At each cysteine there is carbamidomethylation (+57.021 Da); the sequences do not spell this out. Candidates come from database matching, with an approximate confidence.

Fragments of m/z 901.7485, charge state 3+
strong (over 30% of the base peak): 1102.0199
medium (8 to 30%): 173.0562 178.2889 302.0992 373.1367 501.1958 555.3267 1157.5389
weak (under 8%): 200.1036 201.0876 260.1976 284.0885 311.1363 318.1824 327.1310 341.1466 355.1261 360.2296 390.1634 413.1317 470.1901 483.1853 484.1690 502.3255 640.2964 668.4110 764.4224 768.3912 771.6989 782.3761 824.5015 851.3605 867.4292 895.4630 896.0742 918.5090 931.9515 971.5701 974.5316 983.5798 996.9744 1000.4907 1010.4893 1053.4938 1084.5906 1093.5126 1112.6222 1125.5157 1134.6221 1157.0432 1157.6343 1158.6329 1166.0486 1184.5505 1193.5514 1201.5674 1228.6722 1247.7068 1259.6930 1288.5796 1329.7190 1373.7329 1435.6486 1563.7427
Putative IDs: {"GDEAQPNEEGLKFYDDMFDELLK": "near certain"}
Theoretical neutral mass: 2702.2058 Da | Error: +6.6 ppm | Protein's organism: Escherichia coli | Order taken from the database: G1-D2, N7-E8, G10-L11, F18-D19, E20-L21, L22-K23
Peak assignments:
173.0562,b2
200.1036,AQ internal
201.0876,EA internal
260.1976,y2
284.0885,b3-H2O
302.0992,b3
341.1466,PNE internal
355.1261,b4-H2O
373.1367,b4
470.1901,PNEE internal
483.1853,b5-H2O
484.1690,b5-NH3
501.1958,b5
502.3255,y4
640.2964,PNEEGL internal
764.4224,y6
782.3761,y12++
867.4292,y14++
895.4630,y7
896.0742,p-NH3+++
931.9515,y15++
1010.4893,y8
1053.4938,y17++
1093.5126,y18-NH3++
1102.0199,y18++
1125.5157,y9
1157.0432,y19-H2O++
1157.5389,y19-NH3++
1166.0486,y19++
1201.5674,y20++
1288.5796,y10
1435.6486,y11
1563.7427,y12

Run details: Material from Escherichia coli was analysed. The sample: fraction: peptide SEC fraction 8. The peptides come from proteins digested with trypsin. The instrument in this experiment was Orbitrap Fusion Lumos; ions were fragmented by HCD.